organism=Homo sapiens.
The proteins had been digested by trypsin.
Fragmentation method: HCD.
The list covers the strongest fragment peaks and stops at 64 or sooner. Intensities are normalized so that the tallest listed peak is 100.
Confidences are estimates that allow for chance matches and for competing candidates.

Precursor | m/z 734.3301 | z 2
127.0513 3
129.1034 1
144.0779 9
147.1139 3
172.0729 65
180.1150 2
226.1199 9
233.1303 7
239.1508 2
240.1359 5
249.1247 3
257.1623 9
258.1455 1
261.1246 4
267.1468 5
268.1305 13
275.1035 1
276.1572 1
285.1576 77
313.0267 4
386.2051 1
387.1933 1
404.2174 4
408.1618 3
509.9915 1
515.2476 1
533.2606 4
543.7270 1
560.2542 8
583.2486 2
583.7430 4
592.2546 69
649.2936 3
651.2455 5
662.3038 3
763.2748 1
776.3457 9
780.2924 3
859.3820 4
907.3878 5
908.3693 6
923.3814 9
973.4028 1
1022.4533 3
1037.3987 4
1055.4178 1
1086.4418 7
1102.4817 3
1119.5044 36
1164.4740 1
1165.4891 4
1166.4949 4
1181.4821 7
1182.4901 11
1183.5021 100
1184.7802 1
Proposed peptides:
#1 NGIPYM(ox)NEEQEK, probability 0.99
Chemical formula: C61H94N16O24S; Share of listed intensity explained: 87%; Backbone bonds with an ion: 10 of 11; Organism: Homo sapiens
Peak labels:
147.1139  y1
276.1572  y2
404.2174  y3
533.2606  y4
662.3038  y5
776.3457  y6
923.3814  y7
1086.4418  y8
543.7270  y8^2+
1183.5021  y9
592.2546  y9^2+
172.0729  b2
285.1576  b3
129.1034  y1-H2O
258.1455  y2-H2O
386.2051  y3-H2O
387.1933  y3-NH3
515.2476  y4-H2O
859.3820  y7-CH4SO
1022.4533  y8-CH4SO
1119.5044  y9-CH4SO
1165.4891  y9-H2O
560.2542  y9-CH4SO^2+
583.2486  y9-H2O^2+
583.7430  y9-NH3^2+
267.1468  b3-H2O
268.1305  b3-NH3
144.0779  a2
257.1623  a3
233.1303  PY-CO internal
261.1246  PY internal
408.1618  PYM(ox) internal
651.2455  PYM(ox)NE internal
780.2924  PYM(ox)NEE internal
1166.4949  y9-H2O 13C